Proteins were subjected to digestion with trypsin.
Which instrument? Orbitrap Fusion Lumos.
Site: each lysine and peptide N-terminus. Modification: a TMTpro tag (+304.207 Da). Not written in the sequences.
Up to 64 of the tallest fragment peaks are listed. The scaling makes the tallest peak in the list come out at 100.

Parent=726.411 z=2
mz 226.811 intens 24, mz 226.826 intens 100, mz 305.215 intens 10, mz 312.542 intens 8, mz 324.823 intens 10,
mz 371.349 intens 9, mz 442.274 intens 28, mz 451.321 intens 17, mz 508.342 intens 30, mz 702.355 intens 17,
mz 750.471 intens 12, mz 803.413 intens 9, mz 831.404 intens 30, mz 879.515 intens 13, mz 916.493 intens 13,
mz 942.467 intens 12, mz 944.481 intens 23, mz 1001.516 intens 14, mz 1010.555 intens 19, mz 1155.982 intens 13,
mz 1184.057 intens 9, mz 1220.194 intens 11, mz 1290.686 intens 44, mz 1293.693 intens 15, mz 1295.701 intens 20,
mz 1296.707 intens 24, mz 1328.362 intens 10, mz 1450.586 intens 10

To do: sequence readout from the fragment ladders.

With a charge of 2+, the precursor at m/z 726.411 amounts to 1450.807 Da as a neutral molecule.

We read the y series from the C-terminus, starting from water plus a proton (19.018):
y1 451.321: +432.303 = K(+304.21)
y2 508.342: +57.021 = G
y4 750.471: +242.129 = a gap, perhaps E + L/I
y5 879.515: +129.044 = E
y6 1010.555: +131.040 = M
Intact peptide (MH+) less the final y ion: 441.26 = H with the terminal +304.21

b series, read from the N-terminus, beginning at a proton (1.007):
b1 442.274: +441.267 = H with the terminal +304.21
b3 702.355: +260.081 = a gap, perhaps E + M
b4 831.404: +129.049 = E
b5 944.481: +113.077 = L/I
b6 1001.516: +57.035 = G
MH+ minus water minus the last b ion: 432.29 = K(+304.21)

The peptide matched here is HMEEIGK; its mass is calculated as 1450.810 Da. Caveat: nothing in these steps tells L from I.

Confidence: 0.99
Assignments: b4 831.404, y2 508.342, b1 442.274, b5 944.481, y6 1010.555, y1 451.321, b3 702.355, b6 1001.516, y5 879.515, a5 916.493, y4 750.471, whole tag 305.215